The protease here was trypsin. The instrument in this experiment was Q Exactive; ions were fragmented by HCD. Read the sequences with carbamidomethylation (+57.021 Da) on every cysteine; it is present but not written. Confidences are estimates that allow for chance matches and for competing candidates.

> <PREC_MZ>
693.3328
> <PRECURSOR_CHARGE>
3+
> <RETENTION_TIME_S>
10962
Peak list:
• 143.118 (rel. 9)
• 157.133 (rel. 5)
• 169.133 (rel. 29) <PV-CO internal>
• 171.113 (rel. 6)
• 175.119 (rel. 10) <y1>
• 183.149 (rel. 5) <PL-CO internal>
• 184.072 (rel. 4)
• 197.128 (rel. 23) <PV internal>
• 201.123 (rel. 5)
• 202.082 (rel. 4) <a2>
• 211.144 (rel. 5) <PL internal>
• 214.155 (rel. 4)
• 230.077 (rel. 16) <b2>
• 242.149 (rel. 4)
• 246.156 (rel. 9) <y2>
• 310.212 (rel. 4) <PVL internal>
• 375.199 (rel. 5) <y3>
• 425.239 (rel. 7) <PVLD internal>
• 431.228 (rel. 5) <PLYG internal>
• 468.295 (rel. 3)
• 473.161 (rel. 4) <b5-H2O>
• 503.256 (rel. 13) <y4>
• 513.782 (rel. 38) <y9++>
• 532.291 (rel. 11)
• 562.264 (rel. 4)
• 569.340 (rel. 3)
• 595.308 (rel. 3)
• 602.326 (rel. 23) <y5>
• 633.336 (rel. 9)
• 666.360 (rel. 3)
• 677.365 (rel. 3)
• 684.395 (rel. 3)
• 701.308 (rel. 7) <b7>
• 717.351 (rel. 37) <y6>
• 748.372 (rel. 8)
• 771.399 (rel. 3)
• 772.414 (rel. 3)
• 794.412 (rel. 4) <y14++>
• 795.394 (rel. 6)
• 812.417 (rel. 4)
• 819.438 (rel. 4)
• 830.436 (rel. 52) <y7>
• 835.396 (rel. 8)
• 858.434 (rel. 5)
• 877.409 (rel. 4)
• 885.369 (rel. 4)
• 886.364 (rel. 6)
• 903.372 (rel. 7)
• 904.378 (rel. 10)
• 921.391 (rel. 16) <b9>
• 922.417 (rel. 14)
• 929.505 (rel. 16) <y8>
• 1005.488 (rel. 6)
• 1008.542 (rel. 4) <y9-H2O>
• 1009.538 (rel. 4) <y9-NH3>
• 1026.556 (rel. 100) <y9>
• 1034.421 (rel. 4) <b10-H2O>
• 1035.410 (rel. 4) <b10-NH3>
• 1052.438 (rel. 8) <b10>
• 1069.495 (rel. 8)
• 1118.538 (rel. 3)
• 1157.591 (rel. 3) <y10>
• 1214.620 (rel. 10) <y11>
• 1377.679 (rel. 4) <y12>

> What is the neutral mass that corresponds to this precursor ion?
2076.977 Da, found by subtracting 1.00728 from the m/z and multiplying the difference by 3.

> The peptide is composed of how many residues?
Peptide length = 19 residues.

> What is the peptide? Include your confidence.
1) NDSSSPLYGMPVLDVQEAR (99%)